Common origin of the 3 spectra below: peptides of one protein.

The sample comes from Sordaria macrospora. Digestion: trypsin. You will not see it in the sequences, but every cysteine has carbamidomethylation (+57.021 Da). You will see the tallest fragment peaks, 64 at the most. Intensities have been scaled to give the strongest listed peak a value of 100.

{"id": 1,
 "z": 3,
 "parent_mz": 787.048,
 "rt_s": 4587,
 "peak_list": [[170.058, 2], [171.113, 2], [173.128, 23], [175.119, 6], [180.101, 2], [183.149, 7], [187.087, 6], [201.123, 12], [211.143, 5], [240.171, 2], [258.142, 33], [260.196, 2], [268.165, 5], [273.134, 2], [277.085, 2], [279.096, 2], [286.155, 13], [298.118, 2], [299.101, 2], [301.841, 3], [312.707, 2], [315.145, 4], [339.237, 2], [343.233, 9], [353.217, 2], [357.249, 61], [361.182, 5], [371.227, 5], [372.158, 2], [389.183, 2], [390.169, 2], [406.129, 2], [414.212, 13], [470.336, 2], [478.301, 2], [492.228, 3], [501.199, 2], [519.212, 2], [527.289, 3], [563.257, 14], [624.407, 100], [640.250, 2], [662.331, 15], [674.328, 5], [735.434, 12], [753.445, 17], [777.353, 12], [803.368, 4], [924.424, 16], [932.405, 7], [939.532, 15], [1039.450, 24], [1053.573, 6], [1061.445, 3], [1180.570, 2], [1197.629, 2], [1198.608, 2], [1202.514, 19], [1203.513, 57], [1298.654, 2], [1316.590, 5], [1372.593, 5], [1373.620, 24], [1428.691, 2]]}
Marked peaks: 260.196 [y2 +LK], 357.249 [y3 +P], 470.336 [y4 +L], 624.407 [y6 +PG], 312.707 [y6 2+], 753.445 [y7 +E], 939.532 [y8 +W], 1053.573 [y9 +N], 1197.629 [y11 +GS], 1298.654 [y12 +T], 286.155 [b2 +VW], 414.212 [b3 +Q], 527.289 [b4 +L], 674.328 [b5 +M[+15.9949]], 803.368 [b6 +E], 932.405 [b7 +E], 1061.445 [b8 +E], 339.237 [y3-H2O], 735.434 [y7-H2O], 1202.514 [b10-NH3], 171.113 [internal-GL], 183.149 [internal-LP-CO], 211.143 [internal-LP], 268.165 [internal-PGL], 277.085 [internal-M[+15.9949]E], 315.145 [internal-WQ], 372.158 [internal-LM[+15.9949]E-H2O], 389.183 [internal-QLM[+15.9949]], 390.169 [internal-LM[+15.9949]E], 406.129 [internal-M[+15.9949]EE], 478.301 [internal-PGLPL], 519.212 [internal-LM[+15.9949]EE]
Sequence: VWQLM[+15.9949]EEETGSNWEPGLPLK
Estimated confidence: 99%
Other possibilities: none in contention

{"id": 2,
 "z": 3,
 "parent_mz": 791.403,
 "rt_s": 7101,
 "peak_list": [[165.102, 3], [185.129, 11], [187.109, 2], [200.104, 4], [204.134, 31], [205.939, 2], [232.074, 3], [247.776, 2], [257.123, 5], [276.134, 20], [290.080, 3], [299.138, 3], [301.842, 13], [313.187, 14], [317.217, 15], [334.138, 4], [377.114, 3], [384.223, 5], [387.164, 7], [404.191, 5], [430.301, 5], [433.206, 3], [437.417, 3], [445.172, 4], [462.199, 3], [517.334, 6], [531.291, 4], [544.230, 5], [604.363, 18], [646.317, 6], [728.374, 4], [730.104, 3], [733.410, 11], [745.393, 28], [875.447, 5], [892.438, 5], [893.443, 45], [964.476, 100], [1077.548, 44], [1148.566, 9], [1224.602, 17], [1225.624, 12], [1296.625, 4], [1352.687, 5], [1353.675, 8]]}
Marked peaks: 204.134 [y2 +GK], 317.217 [y3 +L], 430.301 [y4 +L], 517.334 [y5 +S], 604.363 [y6 +S], 733.410 [y7 +E], 893.443 [y8 +C], 964.476 [y9 +A], 1077.548 [y10 +L], 1352.687 [y12 +QF], 185.129 [b2 +IA], 313.187 [b3 +Q], 384.223 [b4 +A], 531.291 [b5 +F], 646.317 [b6 +D], 745.393 [b7 +V], 1148.566 [b10 +FQQ], 187.109 [y2-NH3], 200.104 [internal-AQ], 232.074 [internal-AC], 257.123 [internal-QQ], 276.134 [internal-FQ], 290.080 [internal-CE], 334.138 [internal-AFD], 377.114 [internal-CES], 404.191 [internal-FQQ], 433.206 [internal-AFDV], 462.199 [internal-QAFD]
Sequence: IAQAFDVFQQFLACESSLLGK
Estimated confidence: 99%
Other possibilities: none in contention

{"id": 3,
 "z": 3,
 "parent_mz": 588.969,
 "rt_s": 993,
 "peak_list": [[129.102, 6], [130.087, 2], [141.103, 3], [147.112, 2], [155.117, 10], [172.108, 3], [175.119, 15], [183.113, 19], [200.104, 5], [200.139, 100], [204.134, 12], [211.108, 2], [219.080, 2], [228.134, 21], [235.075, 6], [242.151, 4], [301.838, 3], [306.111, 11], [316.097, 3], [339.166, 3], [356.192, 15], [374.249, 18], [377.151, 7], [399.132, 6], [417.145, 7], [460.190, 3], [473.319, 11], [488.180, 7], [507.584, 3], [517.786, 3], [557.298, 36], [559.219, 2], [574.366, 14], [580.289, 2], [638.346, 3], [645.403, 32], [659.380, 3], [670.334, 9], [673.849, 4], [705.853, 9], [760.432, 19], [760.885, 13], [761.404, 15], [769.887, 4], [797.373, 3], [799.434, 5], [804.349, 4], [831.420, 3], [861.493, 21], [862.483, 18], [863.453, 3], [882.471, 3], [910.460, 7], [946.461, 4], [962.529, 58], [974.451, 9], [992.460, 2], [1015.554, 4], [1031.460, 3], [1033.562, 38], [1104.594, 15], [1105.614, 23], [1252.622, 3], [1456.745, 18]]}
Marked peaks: 175.119 [y1 +R], 374.249 [y3 +AK], 473.319 [y4 +V], 574.366 [y5 +T], 645.403 [y6 +A], 760.432 [y7 +D], 962.529 [y9 +TT], 1033.562 [y10 +A], 1104.594 [y11 +A], 228.134 [b2 +NL], 356.192 [b3 +Q], 1015.554 [y10-H2O], 211.108 [b2-NH3], 339.166 [b3-NH3], 200.139 [a2], 172.108 [internal-QA-CO], 200.104 [internal-QA], 219.080 [internal-M[+15.9949]A], 235.075 [internal-SM[+15.9949]], 242.151 [internal-LQ], 306.111 [internal-ASM[+15.9949]], 377.151 [internal-ASM[+15.9949]A]
Sequence: NLQASM[+15.9949]AATTDATVAKR
Estimated confidence: 99%
Other possibilities: none in contention

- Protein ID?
  Importin N-terminal domain-containing protein (SMACR_03371, A0A8S8ZXC8).

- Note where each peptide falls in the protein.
  IAQAFDVFQQFLACESSLLGK (227-247), NLQASMAATTDATVAKR (433-449), VWQLMEEETGSNWEPGLPLK (736-755).

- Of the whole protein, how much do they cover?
  Of 1094 residues, they cover 58 (5%).